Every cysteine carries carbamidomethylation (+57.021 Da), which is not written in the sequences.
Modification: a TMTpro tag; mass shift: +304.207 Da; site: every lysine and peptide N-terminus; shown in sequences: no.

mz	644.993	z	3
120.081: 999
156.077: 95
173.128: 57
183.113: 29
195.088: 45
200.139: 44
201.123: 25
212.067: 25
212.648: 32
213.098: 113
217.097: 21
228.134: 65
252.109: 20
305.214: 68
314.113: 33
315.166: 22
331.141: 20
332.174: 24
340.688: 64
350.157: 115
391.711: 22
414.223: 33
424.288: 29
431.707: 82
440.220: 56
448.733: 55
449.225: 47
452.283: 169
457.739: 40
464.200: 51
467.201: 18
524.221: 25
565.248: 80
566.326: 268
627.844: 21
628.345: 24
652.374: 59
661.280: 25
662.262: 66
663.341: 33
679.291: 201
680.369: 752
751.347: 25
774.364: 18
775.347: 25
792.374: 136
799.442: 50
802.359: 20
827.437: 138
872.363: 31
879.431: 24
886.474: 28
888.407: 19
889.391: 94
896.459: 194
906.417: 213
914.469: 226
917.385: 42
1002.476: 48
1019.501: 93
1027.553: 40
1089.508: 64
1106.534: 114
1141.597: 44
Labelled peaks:
mz,ion
120.081,F immonium
680.369,b3
566.326,b2
914.469,b5
906.417,y8
679.291,y6
896.459,b5-H2O
452.283,b1
827.437,b4
792.374,y7
350.157,y3
1106.534,y10
213.098,y2
156.077,y1
889.391,y8-NH3
1019.501,y9
565.248,y5
305.214,cleaved tag
662.262,y6-NH3
228.134,int(LN)
1089.508,y10-NH3
652.374,a3
173.128,int(SL-CO)
464.200,y4
799.442,a4
1002.476,y9-NH3
195.088,y2-H2O
1141.597,b7
200.139,int(LN-CO)
1027.553,b6
663.341,b3-NH3
424.288,a1
183.113,int(SL-H2O)
886.474,a5
201.123,int(SL)
661.280,y6-H2O
775.347,y7-NH3
315.166,int(SLN)
331.141,y6-H2O++
252.109,int(NH)
888.407,y8-H2O
774.364,y7-H2O
467.201,int(NTNH)
Match: FNNFSLNLNTNHGH
Certainty: 99%
Molecular formula: C79[13C]7H126N24[15N]2O25; Cleavages seen: 13 of 13; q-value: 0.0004; Measured neutral mass: 1931.957 Da; Order not shown by the fragments: none

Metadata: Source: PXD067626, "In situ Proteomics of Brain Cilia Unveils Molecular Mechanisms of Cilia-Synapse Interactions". Organism(s): Mus musculus. The sample: extract: streptavidin-enriched biotinylated proteins; fraction: fraction 9. Digested with trypsin. The experiment used HCD for fragmentation.